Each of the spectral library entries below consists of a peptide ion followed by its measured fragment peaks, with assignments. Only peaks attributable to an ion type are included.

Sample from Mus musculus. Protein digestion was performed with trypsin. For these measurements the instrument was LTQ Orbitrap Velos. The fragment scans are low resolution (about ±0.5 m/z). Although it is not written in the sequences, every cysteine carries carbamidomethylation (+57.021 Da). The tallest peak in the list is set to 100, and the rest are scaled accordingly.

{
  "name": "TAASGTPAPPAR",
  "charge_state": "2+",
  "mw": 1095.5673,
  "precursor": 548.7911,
  "mz": [173.09,175.10,244.20,331.20,370.22,388.21,440.31,471.22,489.26,608.33,609.32,639.34,640.37,657.24,709.34,710.43,748.48,766.45,767.41,835.49,836.42,853.59,854.47,906.49,924.52,925.52],
  "intensity": [3,1,3,4,2,3,25,33,22,100,28,15,4,7,10,3,5,9,4,6,6,8,4,5,6,2],
  "annotation": ["b2","y1","b3","b4","b5-H2O","b5","y4","b6-H2O","b6","y6","y6 M+1","b8-H2O","b8-H2O M+1","b8","y7","y7 M+1","y8-H2O","y8","y8 M+1","y9-H2O","y9-NH3","y9","y9 M+1","y10-H2O","y10","y10 M+1"]
}
Certainty: 0.99